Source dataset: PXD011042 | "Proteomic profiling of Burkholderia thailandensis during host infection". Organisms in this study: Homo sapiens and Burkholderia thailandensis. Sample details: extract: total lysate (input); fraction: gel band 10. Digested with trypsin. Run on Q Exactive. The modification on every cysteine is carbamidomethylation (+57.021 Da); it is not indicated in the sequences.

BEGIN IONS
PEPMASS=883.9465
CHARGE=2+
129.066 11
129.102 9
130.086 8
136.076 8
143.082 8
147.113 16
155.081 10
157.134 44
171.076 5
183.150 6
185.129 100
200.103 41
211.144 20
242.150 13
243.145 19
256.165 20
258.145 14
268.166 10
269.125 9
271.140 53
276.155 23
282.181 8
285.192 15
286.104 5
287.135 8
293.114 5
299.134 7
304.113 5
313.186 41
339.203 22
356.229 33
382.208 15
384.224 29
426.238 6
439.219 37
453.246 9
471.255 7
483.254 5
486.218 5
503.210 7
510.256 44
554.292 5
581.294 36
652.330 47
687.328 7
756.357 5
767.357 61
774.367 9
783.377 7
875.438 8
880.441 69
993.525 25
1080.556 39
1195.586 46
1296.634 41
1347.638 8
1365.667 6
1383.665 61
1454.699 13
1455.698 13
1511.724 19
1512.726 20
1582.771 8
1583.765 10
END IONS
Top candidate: LAAGASTDSLLDAAAYEK (confident)
Calculated monoisotopic mass: 1765.8734 Da; Error: +2.8 ppm; Bond coverage: 16 of 17; Species: Burkholderia thailandensis; Neutral mass: 1765.878 Da; Residues the ladder does not order: L1-A2
Explained peaks: y1 = 147.113; y2 = 276.155; y3 = 439.219; y4 = 510.256; y5 = 581.294; y6 = 652.330; y7 = 767.357; y8 = 880.441; y9 = 993.525; y10 = 1080.556; y11 = 1195.586; y12 = 1296.634; y13 = 1383.665; y14 = 1454.699; y15 = 1511.724; y15++ = 756.357; y16 = 1582.771; b2 = 185.129; b3 = 256.165; b4 = 313.186; b5 = 384.224; b6 = 471.255; b8 = 687.328; b9 = 774.367; y1-H2O = 129.102; y1-NH3 = 130.086; y2-H2O = 258.145; y16-NH3++ = 783.377; b6-H2O = 453.246; b7-H2O = 554.292; a2 = 157.134; a4 = 285.192; a5 = 356.229; p-NH3++ = 875.438; internal-AG = 129.066; internal-AA = 143.082; internal-AAG = 200.103; internal-AAGA = 271.140; internal-STD-H2O = 286.104; internal-AGAS = 287.135; internal-YE = 293.114; internal-STD = 304.113; imm(Y) = 136.076; y14 iso1 = 1455.698; y15 iso1 = 1512.726; y16 iso1 = 1583.765